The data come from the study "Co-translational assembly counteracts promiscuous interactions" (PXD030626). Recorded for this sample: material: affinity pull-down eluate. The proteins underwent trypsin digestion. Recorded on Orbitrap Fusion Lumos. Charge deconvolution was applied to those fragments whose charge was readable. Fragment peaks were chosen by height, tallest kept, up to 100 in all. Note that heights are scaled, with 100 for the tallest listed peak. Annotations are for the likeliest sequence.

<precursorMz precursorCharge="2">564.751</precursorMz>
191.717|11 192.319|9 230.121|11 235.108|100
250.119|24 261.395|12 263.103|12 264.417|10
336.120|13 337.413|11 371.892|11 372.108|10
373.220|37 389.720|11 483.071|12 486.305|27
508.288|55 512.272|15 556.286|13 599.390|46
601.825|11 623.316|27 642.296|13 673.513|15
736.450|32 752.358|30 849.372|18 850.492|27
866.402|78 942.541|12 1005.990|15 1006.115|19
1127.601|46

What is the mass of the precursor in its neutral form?
From (m/z − 1.00728) × 2 we get 1127.487 Da.

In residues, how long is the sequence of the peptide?
9 residues in total.

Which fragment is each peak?
- y4, 508.288
- y5, 623.316
- y6, 752.358
- y7, 866.402
- b2, 263.103
- y7-17, 849.372
- a2, 235.108
- internal DYG, 336.120

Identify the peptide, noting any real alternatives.
  DFNEDYGLR [99%]

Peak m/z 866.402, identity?
At m/z 866.402 the ion is y7, which denotes the last 7 residues (NEDYGLR), charge 1+.

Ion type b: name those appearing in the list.
b2.

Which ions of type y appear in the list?
y4, y5, y6 and y7.

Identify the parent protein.
ADP-ribosylation factor guanine nucleotide-exchange factor SEC7 (SEC7, P11075), residues 1866 to 1874.